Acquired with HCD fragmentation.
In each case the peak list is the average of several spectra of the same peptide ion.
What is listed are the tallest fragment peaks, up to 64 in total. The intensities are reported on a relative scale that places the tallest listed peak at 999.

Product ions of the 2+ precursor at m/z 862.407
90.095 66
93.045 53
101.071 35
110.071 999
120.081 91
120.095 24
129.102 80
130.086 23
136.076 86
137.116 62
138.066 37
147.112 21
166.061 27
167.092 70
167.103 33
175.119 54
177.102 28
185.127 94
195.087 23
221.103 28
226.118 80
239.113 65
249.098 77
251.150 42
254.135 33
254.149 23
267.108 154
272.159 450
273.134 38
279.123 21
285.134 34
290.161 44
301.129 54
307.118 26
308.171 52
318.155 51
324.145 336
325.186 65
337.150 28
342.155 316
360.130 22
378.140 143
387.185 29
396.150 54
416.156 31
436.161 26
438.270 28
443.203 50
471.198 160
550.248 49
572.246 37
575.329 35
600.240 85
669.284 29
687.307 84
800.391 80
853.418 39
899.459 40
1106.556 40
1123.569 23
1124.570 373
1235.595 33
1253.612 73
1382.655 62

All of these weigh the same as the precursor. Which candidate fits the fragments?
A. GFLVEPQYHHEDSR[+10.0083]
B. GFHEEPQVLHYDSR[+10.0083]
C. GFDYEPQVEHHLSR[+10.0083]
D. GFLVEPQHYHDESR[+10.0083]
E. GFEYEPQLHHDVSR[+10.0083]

The answer is GFHEEPQVLHYDSR[+10.0083], option B.

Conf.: 99%
Fragment matches:
m/z 101.071: imm Q
m/z 110.071: imm H
m/z 120.081: imm F
m/z 136.076: imm Y
m/z 177.102: a2
m/z 185.127: y1
m/z 226.118: internal PQ
m/z 239.113: internal HE-CO
m/z 249.098: internal HE-H2O
m/z 251.150: internal LH
m/z 254.149: y2-H2O
m/z 267.108: internal HE
m/z 272.159: y2
m/z 273.134: internal HY-CO
m/z 285.134: internal FH
m/z 301.129: internal HY
m/z 324.145: b3-H2O
m/z 325.186: internal PQV
m/z 342.155: b3
m/z 378.140: internal HEE-H2O
m/z 387.185: y3
m/z 396.150: internal HEE
m/z 416.156: internal HYD
m/z 438.270: internal PQVL
m/z 443.203: a4
m/z 471.198: b4
m/z 550.248: y4
m/z 572.246: a5
m/z 575.329: internal PQVLH
m/z 600.240: b5
m/z 687.307: y5
m/z 800.391: y6
m/z 899.459: y7
m/z 1106.556: y9-H2O
m/z 1124.570: y9
m/z 1235.595: y10-H2O
m/z 1253.612: y10
m/z 1382.655: y11